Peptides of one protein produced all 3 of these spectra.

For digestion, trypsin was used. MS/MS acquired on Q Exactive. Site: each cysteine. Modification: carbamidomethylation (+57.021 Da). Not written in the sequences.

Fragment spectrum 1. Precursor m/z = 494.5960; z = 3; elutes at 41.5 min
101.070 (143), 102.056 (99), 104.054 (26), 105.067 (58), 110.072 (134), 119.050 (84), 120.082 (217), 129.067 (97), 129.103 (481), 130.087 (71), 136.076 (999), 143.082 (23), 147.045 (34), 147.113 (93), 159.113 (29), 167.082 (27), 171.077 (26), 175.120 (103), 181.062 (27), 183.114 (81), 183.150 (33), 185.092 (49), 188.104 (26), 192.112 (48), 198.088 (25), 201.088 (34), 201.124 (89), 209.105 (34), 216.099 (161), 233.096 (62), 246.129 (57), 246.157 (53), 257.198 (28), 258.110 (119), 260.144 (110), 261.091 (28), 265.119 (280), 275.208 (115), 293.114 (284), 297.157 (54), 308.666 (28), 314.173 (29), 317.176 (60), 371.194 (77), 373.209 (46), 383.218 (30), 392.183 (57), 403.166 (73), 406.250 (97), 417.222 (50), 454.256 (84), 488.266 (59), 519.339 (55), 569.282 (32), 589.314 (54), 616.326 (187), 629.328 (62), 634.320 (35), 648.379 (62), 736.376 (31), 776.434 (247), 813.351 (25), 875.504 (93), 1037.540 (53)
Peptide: YEVSQVGAEIMKK
ID confidence: confident
Fragment ions:
102.056,immonium E
104.054,immonium M
129.067,int. GA
129.103,y1-18
130.087,y1-17
136.076,immonium Y
147.113,y1
188.104,int. SQ-28
198.088,int. SQ-18
201.088,int. AE
216.099,int. SQ
257.198,y2-18
258.110,int. GAE
260.144,int. MK
265.119,a2
275.208,y2
293.114,b2
314.173,int. AEI
371.194,int. GAEI
392.183,b3
406.250,y3
519.339,y4
648.379,y5
776.434,y7
875.504,y8

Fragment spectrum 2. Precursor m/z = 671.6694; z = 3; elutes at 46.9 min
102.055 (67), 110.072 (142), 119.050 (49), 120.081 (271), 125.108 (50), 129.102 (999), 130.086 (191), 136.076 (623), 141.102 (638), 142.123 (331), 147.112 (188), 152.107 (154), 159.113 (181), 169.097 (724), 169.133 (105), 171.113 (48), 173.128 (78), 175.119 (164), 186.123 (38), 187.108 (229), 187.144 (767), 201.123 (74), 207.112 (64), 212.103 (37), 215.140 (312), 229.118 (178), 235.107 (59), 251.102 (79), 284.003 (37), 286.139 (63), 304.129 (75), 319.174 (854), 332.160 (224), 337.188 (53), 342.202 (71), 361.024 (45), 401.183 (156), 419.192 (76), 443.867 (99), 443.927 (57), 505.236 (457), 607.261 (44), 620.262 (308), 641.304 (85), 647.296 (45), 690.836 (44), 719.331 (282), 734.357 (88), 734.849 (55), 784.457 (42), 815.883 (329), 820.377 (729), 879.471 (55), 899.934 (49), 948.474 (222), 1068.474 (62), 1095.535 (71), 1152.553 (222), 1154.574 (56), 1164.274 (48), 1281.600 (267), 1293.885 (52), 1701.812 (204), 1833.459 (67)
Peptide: LTPAYSVEGFKTVDADGSR
ID confidence: confident
Fragment ions:
102.055,immonium E
120.081,immonium F
136.076,immonium Y
141.102,int. PA-28
159.113,int. SV-28
169.097,int. PA
173.128,int. TV-28
175.119,y1
187.108,int. SV
187.144,a2
201.123,int. TV
207.112,int. AY-28
215.140,b2
229.118,int. VE
235.107,int. AY
251.102,int. YS
286.139,int. VEG
319.174,y3
332.160,int. PAY
419.192,int. PAYS
505.236,y5
620.262,y6
641.304,y12(2+)
690.836,y13(2+)
719.331,y7
734.357,y14(2+)
815.883,y15(2+)
820.377,y8
899.934,y17(2+)
948.474,y9
1095.535,y10
1152.553,y11
1281.600,y12
1701.812,y16

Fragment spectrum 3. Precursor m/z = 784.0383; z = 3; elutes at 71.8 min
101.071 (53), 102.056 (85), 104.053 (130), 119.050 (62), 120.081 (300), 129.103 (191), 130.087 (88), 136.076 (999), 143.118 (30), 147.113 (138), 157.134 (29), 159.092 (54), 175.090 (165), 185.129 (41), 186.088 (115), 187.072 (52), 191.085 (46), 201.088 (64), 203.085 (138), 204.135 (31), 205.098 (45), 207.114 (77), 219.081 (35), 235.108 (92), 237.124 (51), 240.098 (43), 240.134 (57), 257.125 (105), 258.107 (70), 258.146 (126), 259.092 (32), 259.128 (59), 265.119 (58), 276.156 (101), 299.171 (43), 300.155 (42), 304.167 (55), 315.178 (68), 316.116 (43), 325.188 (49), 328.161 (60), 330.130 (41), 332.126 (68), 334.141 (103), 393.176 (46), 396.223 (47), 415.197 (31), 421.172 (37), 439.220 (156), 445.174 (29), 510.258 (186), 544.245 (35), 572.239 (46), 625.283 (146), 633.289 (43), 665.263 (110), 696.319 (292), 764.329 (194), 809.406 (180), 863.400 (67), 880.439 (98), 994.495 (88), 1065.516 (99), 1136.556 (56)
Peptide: MAEEGFVVSTYAANAIADAYEK
ID confidence: confident
Fragment ions:
102.056,immonium E
104.053,immonium M
120.081,immonium F
129.103,y1-18
130.087,y1-17
136.076,immonium Y
147.113,y1
157.134,int. AI-28
175.090,a2
185.129,int. AI
186.088,int. AN
187.072,int. EG
201.088,int. AE
203.085,b2
205.098,int. GF
207.114,int. YA-28
235.108,int. YA
237.124,int. TY-28
257.125,int. AAN
258.107,int. ADA
258.146,y2-18
259.092,int. EE
259.128,y2-17
265.119,int. TY
276.156,y2
299.171,int. NAI
300.155,int. IAD
304.167,int. GFV
316.116,int. EEG
328.161,int. AANA
330.130,int. AEE
332.126,b3
334.141,int. EGF
421.172,int. ADAY
439.220,y3
510.258,y4
625.283,y5
665.263,b6
696.319,y6
764.329,b7
809.406,y7
863.400,b8
880.439,y8
994.495,y9
1065.516,y10
1136.556,y11

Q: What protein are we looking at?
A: Glutathione hydrolase proenzyme (ggt, A0A0B7GPJ9, Treponema phagedenis).

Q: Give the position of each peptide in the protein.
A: LTPAYSVEGFKTVDADGSR (38-56), YEVSQVGAEIMKK (75-87), MAEEGFVVSTYAANAIADAYEK (194-215).

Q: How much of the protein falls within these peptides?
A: Together they cover 54 out of 593 residues (9%).